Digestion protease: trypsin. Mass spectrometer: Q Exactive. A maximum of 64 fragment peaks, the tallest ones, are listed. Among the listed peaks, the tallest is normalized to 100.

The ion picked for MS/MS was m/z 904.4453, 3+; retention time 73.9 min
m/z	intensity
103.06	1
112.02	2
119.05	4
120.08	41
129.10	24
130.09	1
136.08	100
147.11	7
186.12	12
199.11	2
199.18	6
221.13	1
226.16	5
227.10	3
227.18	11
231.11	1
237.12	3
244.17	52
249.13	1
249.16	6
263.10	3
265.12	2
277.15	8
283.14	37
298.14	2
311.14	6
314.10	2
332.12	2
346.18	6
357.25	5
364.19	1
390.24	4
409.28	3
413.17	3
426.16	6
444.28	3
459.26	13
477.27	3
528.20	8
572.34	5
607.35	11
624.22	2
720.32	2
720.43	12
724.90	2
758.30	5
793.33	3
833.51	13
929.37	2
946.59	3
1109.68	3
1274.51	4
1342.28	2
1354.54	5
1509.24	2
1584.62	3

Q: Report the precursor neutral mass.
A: The neutral mass is 2710.314 Da, from (m/z − 1.00728) × 3.

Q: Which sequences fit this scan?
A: YFDSEGKPEADDFTYIILYSIPK
Posterior probability: 99%

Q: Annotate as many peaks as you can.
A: 136.08 Imm-Y; 244.17 y2; 120.08 Imm-F; 283.14 a2; 129.10 y1-H2O; 833.51 y7; 720.43 y6; 186.12 int. GK; 607.35 y5; 227.18 int. II; 528.20 int. PEADD; 277.15 int. YI; 147.11 y1; 346.18 int. LYS-H2O; 199.18 int. II-CO; 249.16 int. YI-CO; 426.16 b3; 311.14 b2; 357.25 y3; 226.16 y2-H2O; 1354.54 b12; 390.24 int. YII; 444.28 y4; 237.12 int. TY-CO; 946.59 y8; 413.17 int. PEAD; 263.10 int. FD; 227.10 int. PE; 793.33 b14-NH3++; 477.27 int. ILYS; 265.12 int. TY; 298.14 int. PEA; 199.11 int. PE-CO; 624.22 b5-H2O; 249.13 int. FT; 231.11 int. FT-H2O; 130.09 y1-NH3; 364.19 int. LYS; 221.13 int. FT-CO

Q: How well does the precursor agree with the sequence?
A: A theoretical m/z of 904.4424 puts the error at +3.2 ppm.

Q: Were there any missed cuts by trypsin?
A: It has none.

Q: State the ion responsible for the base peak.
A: Assignment for m/z 136.08: Imm-Y, i.e. the immonium ion of tyrosine.